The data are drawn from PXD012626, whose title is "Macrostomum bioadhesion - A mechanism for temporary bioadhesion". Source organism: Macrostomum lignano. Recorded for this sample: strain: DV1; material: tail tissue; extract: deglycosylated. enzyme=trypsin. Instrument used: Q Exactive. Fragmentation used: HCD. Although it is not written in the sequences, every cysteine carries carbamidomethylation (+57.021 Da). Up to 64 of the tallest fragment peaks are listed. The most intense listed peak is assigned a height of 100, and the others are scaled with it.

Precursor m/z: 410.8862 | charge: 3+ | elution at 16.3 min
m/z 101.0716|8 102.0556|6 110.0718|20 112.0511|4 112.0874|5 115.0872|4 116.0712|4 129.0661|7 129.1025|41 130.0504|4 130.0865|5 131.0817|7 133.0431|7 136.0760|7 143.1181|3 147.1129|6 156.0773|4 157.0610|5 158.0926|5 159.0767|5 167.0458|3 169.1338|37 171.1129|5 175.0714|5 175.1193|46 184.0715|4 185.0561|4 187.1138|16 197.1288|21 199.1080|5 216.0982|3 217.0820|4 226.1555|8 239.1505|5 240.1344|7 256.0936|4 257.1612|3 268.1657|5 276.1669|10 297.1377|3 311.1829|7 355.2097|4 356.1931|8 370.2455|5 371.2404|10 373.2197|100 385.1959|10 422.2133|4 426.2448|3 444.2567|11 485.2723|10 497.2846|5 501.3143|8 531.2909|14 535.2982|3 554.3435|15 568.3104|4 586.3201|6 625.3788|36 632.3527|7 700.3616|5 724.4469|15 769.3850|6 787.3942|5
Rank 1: KQLDTNSAPTR (confidence 99%)
Mods: none
Theoretical neutral mass: 1229.6364 Da
Explained intensity: 49%
Bonds covered: 9 of 10
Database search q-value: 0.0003
Protein match: Uncharacterized protein (BOX15_Mlig016910g3, A0A267GCX4)
Residues: 121-131
Organism: Macrostomum lignano
Precursor neutral mass: 1229.637 Da
Stretches of unproven order: K1-Q2
Peaks accounted for:
- y1, 175.12
- y2, 276.17
- y3, 373.22
- y3^2+, 187.11
- y4, 444.26
- y5, 531.29
- b2, 257.16
- b3, 370.25
- b4, 485.27
- b5, 586.32
- b6, 700.36
- b7, 787.39
- y1-17, 158.09
- y3-18, 355.21
- y3-17, 356.19
- y4-18, 426.24
- b2-18, 239.15
- b2-17, 240.13
- b5-18, 568.31
- b7-18, 769.39
- b7-18^2+, 385.20
- int. SA-28, 131.08
- int. SA, 159.08
- int. PT-28, 171.11
- int. PT, 199.11
- int. TN, 216.10
- int. DT, 217.08
- immonium Q, 101.07
- immonium R-17, 112.09